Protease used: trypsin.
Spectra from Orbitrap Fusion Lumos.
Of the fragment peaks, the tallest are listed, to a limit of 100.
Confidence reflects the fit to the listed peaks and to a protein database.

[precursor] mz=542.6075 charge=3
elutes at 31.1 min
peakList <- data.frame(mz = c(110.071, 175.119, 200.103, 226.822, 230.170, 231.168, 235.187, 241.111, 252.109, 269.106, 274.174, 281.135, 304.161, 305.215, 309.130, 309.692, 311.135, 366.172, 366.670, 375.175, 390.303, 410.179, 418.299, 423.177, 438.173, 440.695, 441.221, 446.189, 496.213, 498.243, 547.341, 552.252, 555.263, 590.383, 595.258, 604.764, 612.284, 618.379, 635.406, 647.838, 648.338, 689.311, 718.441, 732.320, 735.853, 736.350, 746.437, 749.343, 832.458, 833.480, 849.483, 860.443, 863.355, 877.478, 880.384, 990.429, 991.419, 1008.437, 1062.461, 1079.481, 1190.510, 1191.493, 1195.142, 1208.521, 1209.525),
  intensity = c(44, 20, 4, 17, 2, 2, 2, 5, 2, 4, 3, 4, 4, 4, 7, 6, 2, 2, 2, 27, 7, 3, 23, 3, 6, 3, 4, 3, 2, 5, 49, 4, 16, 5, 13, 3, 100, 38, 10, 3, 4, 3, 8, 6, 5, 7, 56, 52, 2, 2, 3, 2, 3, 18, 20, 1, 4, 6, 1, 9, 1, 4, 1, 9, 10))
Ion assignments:
- y1 +R, 175.119
- y2 +E, 304.161
- y3 +H, 441.221
- y4 +G, 498.243
- y5 +G, 555.263
- y6 +G, 612.284
- y7 +H, 749.343
- y7^2, 375.175
- y8 +M, 880.384
- y8^2, 440.695
- y9 +Q, 1008.437
- y10 +A, 1079.481
- y11 +E, 1208.521
- y11^2, 604.764
- b1 +(+304.21)-I, 418.299
- b2 +E, 547.341
- b3 +A, 618.379
- b4 +Q, 746.437
- b5 +M, 877.478
- y4-17^2, 241.111
- y6-17, 595.258
- y7-17, 732.320
- y7-18^2, 366.172
- y8-17, 863.355
- y9-18, 990.429
- y9-17, 991.419
- y9-17^2, 496.213
- y10-17, 1062.461
- y11-18, 1190.510
- y11-17, 1191.493
- b5-17, 860.443
- a1, 390.303
- a3, 590.383
- a4, 718.441
- a5, 849.483
- int AQ, 200.103
- int HGG, 252.109
- int MH, 269.106
- int HGGG, 309.130
- immonium H, 110.071
- whole tag, 305.215
- y11 isotope, 1209.525
Proposed peptide: (+304.21)-IEAQMHGGGHER
Probability correct: 0.99
Mods: a TMTpro tag on the N-terminus | Error: -3.6 ppm | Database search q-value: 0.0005 | Precursor neutral mass: 1624.801 Da